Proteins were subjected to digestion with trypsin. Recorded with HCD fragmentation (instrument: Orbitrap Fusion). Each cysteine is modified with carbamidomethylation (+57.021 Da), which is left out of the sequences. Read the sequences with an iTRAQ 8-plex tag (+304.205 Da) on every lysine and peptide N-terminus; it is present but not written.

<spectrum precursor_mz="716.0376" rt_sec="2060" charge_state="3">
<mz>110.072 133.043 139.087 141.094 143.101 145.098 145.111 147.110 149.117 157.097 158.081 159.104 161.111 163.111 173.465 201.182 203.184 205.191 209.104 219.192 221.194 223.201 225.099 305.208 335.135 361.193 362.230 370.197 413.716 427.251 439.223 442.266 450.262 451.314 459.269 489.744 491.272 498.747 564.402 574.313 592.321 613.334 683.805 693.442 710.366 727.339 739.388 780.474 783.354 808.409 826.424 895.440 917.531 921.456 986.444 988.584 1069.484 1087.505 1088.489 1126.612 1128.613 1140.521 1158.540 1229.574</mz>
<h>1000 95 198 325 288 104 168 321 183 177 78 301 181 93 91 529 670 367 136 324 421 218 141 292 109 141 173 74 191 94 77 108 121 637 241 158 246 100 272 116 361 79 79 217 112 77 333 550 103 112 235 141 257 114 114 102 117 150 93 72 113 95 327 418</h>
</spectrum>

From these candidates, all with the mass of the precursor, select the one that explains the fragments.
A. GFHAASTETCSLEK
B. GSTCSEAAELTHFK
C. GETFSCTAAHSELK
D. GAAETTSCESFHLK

GETFSCTAAHSELK, candidate C.

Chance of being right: 99%
Ions assigned:
- imm. H, 110.07
- y1, 451.31
- y4, 780.47
- b9, 1229.57
- b3, 592.32
- b4, 739.39
- b8, 1158.54
- y2, 564.40
- y5, 917.53
- b2, 491.27
- y5 2+, 459.27
- b5, 826.42
- y3, 693.44
- b1, 362.23
- b7, 1087.51
- internal HS, 225.10
- internal AH, 209.10
- y5-H2O 2+, 450.26
- b7-H2O, 1069.48
- b3-H2O, 574.31
- b6, 986.44
- b5-H2O, 808.41
- precursor-NH3 3+, 710.37
- y6, 988.58
- imm. C(cam), 133.04
- b8-H2O, 1140.52
- b11 2+, 727.34